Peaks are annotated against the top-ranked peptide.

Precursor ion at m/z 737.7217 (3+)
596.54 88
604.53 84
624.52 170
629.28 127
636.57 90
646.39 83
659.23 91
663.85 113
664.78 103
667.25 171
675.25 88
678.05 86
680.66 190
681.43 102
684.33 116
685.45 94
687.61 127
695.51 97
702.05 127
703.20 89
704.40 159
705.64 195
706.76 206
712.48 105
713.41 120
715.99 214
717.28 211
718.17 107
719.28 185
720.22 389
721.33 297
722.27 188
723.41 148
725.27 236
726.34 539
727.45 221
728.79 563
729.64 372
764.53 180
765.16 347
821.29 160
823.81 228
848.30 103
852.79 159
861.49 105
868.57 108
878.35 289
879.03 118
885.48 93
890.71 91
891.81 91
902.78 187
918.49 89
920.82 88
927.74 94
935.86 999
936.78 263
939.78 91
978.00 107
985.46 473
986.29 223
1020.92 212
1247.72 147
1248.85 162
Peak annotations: {"663.85": "y12++", "764.53": "y14++", "821.29": "y15++", "935.86": "y17++", "985.46": "y18++", "684.33": "b7", "885.48": "b9 or y8-H2O"}
Candidate sequences:
- GNAVDNLSNARPVQNNSLLSK (probable, 90%)
Mods: none
Molecular formula: C91H155N31O33
Theoretical neutral mass: 2210.1404 Da
Explained intensity: 18%
Neutral mass: 2210.143 Da

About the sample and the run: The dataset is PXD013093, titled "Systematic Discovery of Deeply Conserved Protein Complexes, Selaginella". organism=Selaginella moellendorffii. Digestion protease: trypsin. The instrument used was Orbitrap Fusion Lumos. Fragment masses are of low resolution, good to about 0.5 m/z.